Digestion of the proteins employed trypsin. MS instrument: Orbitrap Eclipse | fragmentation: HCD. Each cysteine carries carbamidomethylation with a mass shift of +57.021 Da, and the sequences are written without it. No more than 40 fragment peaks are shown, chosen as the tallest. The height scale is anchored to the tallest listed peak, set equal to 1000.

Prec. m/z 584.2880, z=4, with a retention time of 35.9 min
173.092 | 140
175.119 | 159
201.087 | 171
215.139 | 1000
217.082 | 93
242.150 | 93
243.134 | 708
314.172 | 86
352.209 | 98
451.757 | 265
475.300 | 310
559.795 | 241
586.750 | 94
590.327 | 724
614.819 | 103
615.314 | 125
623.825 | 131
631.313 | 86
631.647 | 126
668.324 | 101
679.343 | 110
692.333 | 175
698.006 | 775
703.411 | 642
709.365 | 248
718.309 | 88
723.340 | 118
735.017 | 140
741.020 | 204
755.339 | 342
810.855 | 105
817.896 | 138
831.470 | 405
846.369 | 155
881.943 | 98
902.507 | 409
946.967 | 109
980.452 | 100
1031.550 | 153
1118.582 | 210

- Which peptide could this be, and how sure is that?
  LEAEEKEMQQSEAQIDTAKR
Assignment confidence: 99%

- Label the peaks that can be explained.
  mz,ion
173.092,internal TA
175.119,y1
201.087,internal EA
215.139,a2
217.082,internal SE
242.150,internal QI
243.134,b2
314.172,b3
352.209,y6²⁺
451.757,y8²⁺
475.300,y4
559.795,y10²⁺
590.327,y5
614.819,y11-H2O²⁺
615.314,y11-NH3²⁺
623.825,y11²⁺
631.313,y16³⁺
631.647,y16³⁺ isotope
679.343,y12-NH3²⁺
698.006,y18³⁺
703.411,y6
741.020,y19³⁺
817.896,y14²⁺
831.470,y7
881.943,y15²⁺
902.507,y8
1031.550,y9
1118.582,y10